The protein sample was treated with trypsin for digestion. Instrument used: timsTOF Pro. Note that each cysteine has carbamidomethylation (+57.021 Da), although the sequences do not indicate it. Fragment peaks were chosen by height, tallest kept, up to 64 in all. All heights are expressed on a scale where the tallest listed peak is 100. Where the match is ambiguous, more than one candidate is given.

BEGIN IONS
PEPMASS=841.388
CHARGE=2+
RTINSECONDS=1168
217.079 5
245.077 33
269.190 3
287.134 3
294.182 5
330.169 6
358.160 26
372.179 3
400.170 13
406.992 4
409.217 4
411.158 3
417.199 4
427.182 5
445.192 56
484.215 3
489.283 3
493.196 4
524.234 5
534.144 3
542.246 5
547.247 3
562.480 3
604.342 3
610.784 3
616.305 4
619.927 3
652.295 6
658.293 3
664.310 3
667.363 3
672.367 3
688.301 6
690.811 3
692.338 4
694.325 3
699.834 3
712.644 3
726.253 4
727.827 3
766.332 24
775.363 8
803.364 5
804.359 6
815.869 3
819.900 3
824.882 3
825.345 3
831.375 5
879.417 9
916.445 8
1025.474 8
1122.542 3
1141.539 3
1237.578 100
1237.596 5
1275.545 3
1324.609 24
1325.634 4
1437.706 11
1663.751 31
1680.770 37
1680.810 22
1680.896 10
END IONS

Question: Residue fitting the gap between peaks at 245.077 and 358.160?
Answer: The two peaks differ by 113.083; this matches leucine or isoleucine (L/I), residue mass 113.084.

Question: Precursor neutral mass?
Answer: The calculation (m/z − 1.00728) × 2 returns 1680.761 Da.

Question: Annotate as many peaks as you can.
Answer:
294.182 y2 +FK
652.295 y5 +EDN
766.332 y6 +N
879.417 y7 +L
1237.578 y10 +PNF
1324.609 y11 +S
1437.706 y12 +L
245.077 b2 +DE
358.160 b3 +L
445.192 b4 +S
542.246 b5 +P
803.364 b7 +NF
916.445 b8 +L
1122.542 y9-H2O
610.784 y10-NH3(2+)
775.363 y13-NH3(2+)
427.182 b4-H2O
524.234 b5-H2O
217.079 a2
330.169 a3
417.199 a4

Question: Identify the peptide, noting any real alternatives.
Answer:
- DELSPNFLNEDNFK (very strong, 99%)

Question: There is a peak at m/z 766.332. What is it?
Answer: m/z 766.332: y6, the last 6 residues (NEDNFK), charge 1+.

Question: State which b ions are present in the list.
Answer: b2, b3, b4, b5, b7 and b8.

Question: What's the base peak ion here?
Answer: The peak at m/z 1237.578 is y10: the last 10 residues (PNFLNEDNFK), charge 1+.

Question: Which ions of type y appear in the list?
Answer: y2, y5, y6, y7, y10, y11 and y12.